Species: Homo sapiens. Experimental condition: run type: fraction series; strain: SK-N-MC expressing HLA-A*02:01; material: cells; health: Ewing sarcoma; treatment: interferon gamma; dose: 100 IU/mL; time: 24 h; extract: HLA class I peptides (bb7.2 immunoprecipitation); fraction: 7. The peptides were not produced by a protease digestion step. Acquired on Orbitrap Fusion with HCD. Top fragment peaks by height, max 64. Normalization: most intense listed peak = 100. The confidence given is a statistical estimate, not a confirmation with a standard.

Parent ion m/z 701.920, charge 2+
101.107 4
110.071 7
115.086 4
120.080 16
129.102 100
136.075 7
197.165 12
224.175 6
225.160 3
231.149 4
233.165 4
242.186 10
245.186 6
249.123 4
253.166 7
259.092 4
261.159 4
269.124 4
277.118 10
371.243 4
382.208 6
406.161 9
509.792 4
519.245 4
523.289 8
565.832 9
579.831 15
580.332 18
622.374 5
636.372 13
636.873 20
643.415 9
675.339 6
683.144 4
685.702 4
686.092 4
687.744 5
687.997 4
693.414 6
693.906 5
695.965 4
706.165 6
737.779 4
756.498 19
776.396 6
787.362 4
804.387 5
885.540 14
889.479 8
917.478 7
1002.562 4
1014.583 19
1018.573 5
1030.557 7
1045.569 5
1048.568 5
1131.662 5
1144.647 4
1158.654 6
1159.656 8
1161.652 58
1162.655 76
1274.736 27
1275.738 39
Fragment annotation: 245.19 y2 +LL | 643.42 y5 +REI | 756.50 y6 +I | 885.54 y7 +E | 1014.58 y8 +E | 1161.65 y9 +F | 1274.74 y10 +L | 242.19 b2 +KL | 1045.57 b8 | 523.29 b8^2 | 1158.65 b9 +I | 579.83 b9^2 | 636.37 b10^2 +L | 224.18 b2-18 | 225.16 b2-17 | 371.24 b3-18 | 101.11 a1 | 406.16 int(FEE) | 519.25 int(LFEE) | 120.08 imm(F) | 580.33 b9^2 iso1 | 636.87 b10^2 iso1 | 1159.66 b9 iso1 | 1162.66 y9 iso1 | 1275.74 y10 iso1
Match: KLFEEIREILL
Reliability: 0.99
Modified residues: none; Chemical formula: C66H111N15O18; Calculated monoisotopic mass: 1401.8232 Da; Intensity explained: 58%; Cleavages seen: 9 of 10; Precursor neutral mass: 1401.825 Da; Stretches of unproven order: R7-E8